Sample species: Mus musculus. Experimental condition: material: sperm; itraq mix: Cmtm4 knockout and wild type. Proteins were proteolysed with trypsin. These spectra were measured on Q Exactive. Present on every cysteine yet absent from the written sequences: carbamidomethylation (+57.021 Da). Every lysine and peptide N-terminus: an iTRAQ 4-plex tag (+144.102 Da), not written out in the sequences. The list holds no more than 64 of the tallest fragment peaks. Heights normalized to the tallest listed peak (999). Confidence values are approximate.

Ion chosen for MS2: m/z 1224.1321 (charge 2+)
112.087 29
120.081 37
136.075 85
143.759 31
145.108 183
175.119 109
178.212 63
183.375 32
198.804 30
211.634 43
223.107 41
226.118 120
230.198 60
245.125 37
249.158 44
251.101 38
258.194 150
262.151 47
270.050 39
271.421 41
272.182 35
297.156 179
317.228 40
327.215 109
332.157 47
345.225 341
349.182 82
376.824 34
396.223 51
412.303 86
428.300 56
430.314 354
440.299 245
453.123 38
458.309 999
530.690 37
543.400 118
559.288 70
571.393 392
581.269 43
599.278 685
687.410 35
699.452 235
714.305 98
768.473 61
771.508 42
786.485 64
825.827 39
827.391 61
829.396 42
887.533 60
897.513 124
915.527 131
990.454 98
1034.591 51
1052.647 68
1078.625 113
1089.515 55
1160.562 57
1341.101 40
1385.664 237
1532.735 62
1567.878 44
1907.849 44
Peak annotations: 175.119 -> y1, 262.151 -> y2, 349.182 -> y3, 599.278 -> y5, 714.305 -> y6, 827.391 -> y7, 990.454 -> y8, 1089.515 -> y9, 1160.562 -> y10, 1385.664 -> y12, 1532.735 -> y13, 258.194 -> b1, 345.225 -> b2, 458.309 -> b3, 571.393 -> b4, 699.452 -> b5, 786.485 -> b6, 915.527 -> b7, 245.125 -> y2-NH3, 332.157 -> y3-NH3, 581.269 -> y5-H2O, 327.215 -> b2-H2O, 440.299 -> b3-H2O, 768.473 -> b6-H2O, 897.513 -> b7-H2O, 230.198 -> a1, 317.228 -> a2, 430.314 -> a3, 543.400 -> a4, 887.533 -> a7, 223.107 -> internal SY-CO, 226.118 -> internal PQ, 251.101 -> internal SY, 297.156 -> internal PQA, 396.223 -> internal PQAV, 559.288 -> internal PQAVY, 112.087 -> immonium R-NH3, 120.081 -> immonium F, 136.075 -> immonium Y, 145.108 -> cleaved tag
ID: ISLLQSEFPQAVYIDSYSSR [firm]
Mods: only the fixed ones
Molecular formula: C108[13C]3H171N26[15N]O35
Calculated mass: 2446.2502 Da
Mass error: -0.2 ppm
Bonds covered: 17 of 19
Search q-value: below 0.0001
Neutral mass: 2446.250 Da
Stretches of unproven order: P9-Q10, S16-Y17